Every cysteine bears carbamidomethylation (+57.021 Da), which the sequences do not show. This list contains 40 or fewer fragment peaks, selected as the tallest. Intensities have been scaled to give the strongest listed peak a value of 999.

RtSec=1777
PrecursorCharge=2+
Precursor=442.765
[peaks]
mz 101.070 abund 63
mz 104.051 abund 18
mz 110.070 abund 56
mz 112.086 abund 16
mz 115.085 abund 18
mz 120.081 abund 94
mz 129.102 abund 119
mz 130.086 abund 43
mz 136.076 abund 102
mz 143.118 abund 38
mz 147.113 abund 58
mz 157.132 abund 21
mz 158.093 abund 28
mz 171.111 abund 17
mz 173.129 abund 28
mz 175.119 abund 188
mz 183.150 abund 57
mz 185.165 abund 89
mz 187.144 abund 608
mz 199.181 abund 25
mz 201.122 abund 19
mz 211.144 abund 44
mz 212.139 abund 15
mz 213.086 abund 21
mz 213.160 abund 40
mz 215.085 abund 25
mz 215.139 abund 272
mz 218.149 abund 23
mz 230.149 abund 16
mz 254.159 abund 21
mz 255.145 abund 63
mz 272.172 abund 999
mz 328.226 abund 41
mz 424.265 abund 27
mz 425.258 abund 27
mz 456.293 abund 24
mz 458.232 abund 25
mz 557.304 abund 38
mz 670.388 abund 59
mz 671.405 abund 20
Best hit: none found
Precursor neutral mass: 883.515 Da

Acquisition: The enzyme used for digestion was trypsin. Recorded with HCD fragmentation (instrument: Q Exactive Plus).